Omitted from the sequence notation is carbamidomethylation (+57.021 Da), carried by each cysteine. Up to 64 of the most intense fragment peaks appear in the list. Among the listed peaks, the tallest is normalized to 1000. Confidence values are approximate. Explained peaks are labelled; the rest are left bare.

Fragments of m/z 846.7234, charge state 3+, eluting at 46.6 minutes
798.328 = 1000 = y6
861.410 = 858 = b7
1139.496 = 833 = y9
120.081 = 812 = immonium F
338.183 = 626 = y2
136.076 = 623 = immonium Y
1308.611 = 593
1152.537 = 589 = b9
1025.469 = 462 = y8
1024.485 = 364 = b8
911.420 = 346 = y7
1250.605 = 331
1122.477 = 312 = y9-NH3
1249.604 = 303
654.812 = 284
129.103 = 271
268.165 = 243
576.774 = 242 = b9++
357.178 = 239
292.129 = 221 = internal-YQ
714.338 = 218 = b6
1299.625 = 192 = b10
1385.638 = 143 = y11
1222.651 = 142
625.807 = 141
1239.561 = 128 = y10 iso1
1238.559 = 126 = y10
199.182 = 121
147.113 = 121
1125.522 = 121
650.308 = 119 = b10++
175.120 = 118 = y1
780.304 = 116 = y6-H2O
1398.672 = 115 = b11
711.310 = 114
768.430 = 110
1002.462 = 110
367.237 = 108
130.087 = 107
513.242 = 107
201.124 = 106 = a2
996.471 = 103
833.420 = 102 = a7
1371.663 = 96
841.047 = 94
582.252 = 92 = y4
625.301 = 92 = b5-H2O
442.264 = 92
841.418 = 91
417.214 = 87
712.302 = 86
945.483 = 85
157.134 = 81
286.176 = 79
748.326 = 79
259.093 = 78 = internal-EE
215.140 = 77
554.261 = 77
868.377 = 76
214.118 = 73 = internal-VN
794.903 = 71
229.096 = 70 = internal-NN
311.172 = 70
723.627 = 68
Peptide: LDREEAFYQFVNNLSEEDYR isolated at M+1
Estimated confidence: 90%
Mods: none | Calculated mass: 2536.1506 Da | Intensity explained: 65% | Backbone bonds with an ion: 12 of 19 | Protein match: E3 ubiquitin-protein ligase RLIM (RLIM, Q9NVW2) | Species: Homo sapiens | Precursor neutral mass: 2537.148 Da (M+1 peak) | Residues the ladder does not order: L1-A6, S15-E16, E17-D18

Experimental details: Sampled organism(s): Homo sapiens. Digestion protease: trypsin. Tandem mass spectra were obtained by HCD.